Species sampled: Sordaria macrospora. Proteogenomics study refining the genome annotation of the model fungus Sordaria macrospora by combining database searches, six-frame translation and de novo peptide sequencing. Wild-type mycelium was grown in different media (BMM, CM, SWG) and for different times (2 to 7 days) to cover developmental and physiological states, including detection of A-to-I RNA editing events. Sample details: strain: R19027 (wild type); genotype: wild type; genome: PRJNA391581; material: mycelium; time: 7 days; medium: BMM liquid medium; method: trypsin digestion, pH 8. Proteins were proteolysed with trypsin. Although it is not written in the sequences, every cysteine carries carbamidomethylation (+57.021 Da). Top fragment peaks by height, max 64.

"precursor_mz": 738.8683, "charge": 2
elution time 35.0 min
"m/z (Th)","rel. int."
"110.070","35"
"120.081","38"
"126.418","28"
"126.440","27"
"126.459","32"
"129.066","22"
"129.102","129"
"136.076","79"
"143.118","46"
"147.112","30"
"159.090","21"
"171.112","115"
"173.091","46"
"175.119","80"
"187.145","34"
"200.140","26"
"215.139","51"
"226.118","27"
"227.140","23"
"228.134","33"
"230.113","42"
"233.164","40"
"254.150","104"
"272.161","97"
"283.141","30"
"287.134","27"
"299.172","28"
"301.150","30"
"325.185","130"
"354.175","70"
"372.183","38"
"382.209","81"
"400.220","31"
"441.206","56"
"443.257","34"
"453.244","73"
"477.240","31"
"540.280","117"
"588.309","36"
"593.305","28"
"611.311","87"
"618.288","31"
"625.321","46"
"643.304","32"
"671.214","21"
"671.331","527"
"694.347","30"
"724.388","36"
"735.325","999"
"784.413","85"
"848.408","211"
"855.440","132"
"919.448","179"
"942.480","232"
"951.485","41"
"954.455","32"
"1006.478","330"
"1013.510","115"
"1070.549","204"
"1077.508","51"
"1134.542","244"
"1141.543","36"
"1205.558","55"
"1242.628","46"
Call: VATAGASAIPMGM[+15.9949]GAR
Conf.: possible
Close rivals: VATAGASAIPM[+15.9949]GMGAR - possible
Localization is not certain.
Protein: Uncharacterized protein (SMACR_07382, A0A8S8ZNN9)
Protein positions: 360-375
Organism: Sordaria macrospora
Measured neutral mass: 1475.722 Da
Explained peaks (top candidate): 129.066 int. AG, 143.118 a2, 171.112 b2, 173.091 int. AT, 175.119 y1, 230.113 int. TAG, 254.150 b3-H2O, 272.161 b3, 287.134 int. AGAS, 301.150 int. ATAG, 325.185 b4-H2O, 382.209 b5-H2O, 400.220 b5, 453.244 b6-H2O, 540.280 b7-H2O, 611.311 b8-H2O, 671.331 y7-CH4SO, 724.388 b9-H2O, 735.325 y7, 784.413 y8-CH4SO, 848.408 y8, 919.448 y9, 942.480 y10-CH4SO, 1006.478 y10, 1077.508 y11, 1134.542 y12, 1205.558 y13, 1242.628 y14-CH4SO